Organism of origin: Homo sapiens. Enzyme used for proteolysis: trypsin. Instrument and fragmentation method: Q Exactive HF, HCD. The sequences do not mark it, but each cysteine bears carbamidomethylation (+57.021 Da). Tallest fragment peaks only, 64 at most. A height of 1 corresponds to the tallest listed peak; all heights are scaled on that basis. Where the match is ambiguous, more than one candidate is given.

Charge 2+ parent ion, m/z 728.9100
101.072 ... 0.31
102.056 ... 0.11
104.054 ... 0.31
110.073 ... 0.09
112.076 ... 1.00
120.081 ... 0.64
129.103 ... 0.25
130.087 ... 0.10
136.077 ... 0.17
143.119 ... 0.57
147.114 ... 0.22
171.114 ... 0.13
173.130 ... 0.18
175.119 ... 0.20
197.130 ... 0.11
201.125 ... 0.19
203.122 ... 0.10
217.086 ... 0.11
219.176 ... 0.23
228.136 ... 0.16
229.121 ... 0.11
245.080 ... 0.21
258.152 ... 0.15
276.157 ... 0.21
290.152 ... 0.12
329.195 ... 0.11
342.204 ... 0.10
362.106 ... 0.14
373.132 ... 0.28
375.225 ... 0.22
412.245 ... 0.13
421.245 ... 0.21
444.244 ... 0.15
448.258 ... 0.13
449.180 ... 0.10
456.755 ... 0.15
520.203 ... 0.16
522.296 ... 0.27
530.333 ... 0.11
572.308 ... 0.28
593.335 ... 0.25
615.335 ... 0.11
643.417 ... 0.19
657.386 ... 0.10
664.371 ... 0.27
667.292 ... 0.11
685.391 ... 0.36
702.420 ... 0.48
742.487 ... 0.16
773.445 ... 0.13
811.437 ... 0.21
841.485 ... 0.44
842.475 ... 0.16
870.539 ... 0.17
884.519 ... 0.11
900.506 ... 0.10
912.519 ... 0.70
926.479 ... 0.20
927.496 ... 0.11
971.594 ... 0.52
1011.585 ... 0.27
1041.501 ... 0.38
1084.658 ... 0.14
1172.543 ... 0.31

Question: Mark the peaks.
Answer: 175.119 y1 +R, 530.333 y4 +ELL, 643.417 y5 +L, 742.487 y6 +V, 870.539 y7 +Q, 971.594 y8 +T, 1084.658 y9 +I, 245.080 b2 +DE, 373.132 b3 +Q, 927.496 b8, 217.086 a2, 101.072 imm(Q), 102.056 imm(E)

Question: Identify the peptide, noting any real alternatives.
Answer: DEQITQVLELLR
Posterior probability: 99%
Alternative assignments: nothing close

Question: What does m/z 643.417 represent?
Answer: Identity of m/z 643.417: y5 - the last 5 residues (LELLR), charge 1+.

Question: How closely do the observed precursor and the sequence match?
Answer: Error +8.3 ppm vs. calculated m/z 728.9039.

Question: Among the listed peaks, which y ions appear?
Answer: y1, y4, y5, y6, y7, y8 and y9.

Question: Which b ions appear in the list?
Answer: b2, b3 and b8.